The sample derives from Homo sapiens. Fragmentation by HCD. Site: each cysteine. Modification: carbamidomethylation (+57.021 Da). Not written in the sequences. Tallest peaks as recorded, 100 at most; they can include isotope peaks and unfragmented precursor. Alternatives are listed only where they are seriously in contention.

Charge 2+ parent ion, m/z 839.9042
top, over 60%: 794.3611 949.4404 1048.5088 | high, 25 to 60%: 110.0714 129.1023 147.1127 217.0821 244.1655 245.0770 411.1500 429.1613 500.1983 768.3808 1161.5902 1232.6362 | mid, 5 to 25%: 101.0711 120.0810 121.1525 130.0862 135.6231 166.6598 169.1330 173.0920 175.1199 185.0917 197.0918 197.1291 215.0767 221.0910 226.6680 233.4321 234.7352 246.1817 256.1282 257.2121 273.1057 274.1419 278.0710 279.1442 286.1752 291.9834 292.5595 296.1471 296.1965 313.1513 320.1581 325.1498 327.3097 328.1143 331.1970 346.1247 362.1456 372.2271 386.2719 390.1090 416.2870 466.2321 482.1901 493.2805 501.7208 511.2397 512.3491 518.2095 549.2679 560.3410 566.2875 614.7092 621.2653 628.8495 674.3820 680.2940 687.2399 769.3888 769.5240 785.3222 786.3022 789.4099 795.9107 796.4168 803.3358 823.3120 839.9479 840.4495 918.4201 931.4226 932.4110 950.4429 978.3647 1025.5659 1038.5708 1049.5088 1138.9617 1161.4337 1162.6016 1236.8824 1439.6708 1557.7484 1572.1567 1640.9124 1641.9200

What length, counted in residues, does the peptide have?
Its length is 16 residues.

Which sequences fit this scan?
DETTALVCDNGSGLVK, confident

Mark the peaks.
129.10 y1-H2O+
130.09 y1-NH3+
147.11 y1+
217.08 a2+
245.08 b2+
246.18 y2+
256.13 TTA-H2O internal
274.14 TTA internal
286.18 TAL internal
328.11 b3-H2O+
346.12 b3+
390.11 CDN internal
416.29 y4+
429.16 b4-H2O+
500.20 b5-H2O+
518.21 b5+
560.34 y6+
674.38 y7+
789.41 y8+
931.42 y9-H2O+
932.41 y9-NH3+
949.44 y9+
950.44 y9+ M+1
1048.51 y10+
1049.51 y10+ M+1
1161.59 y11+
1162.60 y11+ M+1
1232.64 y12+

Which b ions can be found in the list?
b2, b3 and b5.

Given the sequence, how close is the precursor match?
Compared with the calculated m/z (839.9013), the error amounts to +3.5 ppm.